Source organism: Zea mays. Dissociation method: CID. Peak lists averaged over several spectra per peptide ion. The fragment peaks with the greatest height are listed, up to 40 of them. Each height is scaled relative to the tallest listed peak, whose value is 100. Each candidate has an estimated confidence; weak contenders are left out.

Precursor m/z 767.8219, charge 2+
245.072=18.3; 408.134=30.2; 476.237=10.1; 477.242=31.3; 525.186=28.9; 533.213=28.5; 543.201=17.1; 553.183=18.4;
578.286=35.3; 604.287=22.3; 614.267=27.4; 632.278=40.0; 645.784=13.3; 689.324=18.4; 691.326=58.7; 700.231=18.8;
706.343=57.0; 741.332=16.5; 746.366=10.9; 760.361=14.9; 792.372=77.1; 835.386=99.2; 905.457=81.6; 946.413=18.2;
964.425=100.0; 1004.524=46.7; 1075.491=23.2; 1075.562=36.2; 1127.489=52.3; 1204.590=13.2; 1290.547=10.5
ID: EDYYEEQTGC[+57.0215]IK
Reliability: almost certain
Not ruled out: none
Calculated mass: 1533.6293 Da; Intensity explained: 49%; Bonds covered: 7 of 11; Stretches of unproven order: E1-D2, G9-K12
Marked peaks: 245.072: b2+, 408.134: b3+, 477.242: y4+, 553.183: b4-H2O+, 578.286: y5+, 645.784: y10++, 689.324: y6-NH3+, 700.231: b5+, 706.343: y6+, 835.386: y7+, 946.413: y8-H2O+, 964.425: y8+, 1127.489: y9+, 1290.547: y10+